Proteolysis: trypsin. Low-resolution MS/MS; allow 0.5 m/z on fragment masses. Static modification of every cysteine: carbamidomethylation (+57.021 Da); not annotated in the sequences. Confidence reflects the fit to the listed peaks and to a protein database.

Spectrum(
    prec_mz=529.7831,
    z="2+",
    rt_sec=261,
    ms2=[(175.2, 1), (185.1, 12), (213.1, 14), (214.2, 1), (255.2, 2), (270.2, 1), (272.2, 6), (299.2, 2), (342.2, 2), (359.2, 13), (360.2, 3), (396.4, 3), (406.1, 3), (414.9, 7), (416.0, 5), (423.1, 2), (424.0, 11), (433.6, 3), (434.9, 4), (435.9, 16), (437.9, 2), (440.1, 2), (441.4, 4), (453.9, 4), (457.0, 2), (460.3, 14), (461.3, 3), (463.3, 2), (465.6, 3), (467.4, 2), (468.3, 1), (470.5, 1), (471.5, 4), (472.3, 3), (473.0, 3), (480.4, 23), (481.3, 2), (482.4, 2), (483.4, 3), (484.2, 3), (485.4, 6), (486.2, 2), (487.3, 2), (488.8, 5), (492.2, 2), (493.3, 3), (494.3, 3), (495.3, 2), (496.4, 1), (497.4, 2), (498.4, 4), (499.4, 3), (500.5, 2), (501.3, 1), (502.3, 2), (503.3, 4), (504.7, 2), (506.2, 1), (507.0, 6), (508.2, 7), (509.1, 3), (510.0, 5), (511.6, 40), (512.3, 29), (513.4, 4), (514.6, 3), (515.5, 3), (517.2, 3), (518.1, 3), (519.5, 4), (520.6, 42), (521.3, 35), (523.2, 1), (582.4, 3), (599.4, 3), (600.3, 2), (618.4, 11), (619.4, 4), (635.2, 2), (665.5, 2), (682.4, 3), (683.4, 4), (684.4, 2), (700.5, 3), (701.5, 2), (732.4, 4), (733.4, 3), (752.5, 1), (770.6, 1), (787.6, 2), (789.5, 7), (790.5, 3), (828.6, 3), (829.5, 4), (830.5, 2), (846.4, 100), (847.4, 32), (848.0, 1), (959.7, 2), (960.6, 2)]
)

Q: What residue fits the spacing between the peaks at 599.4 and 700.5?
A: The gap amounts to 101.1; the matching residue is threonine (T) at residue mass 101.0.

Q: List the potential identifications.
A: VLGGNSATSPR, secure, 99%

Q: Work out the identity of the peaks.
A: 846.4 = y9, 520.6 = prec-H2O++, 847.4 = y9 M+1, 480.4 = y10++, 460.3 = y4, 213.1 = b2, 359.2 = y3, 185.1 = a2, 618.4 = y6, 424.0 = y9++, 789.5 = y8, 272.2 = y2, 829.5 = y9-NH3, 732.4 = y7, 619.4 = y6 M+1, 441.4 = b5, 683.4 = b8-NH3, 582.4 = b7-NH3, 461.3 = y4 M+1, 360.2 = y3 M+1, 599.4 = b7, 682.4 = b8-H2O, 790.5 = y8 M+1, 700.5 = b8, 684.4 = b8-NH3 M+1, 830.5 = y9-NH3 M+1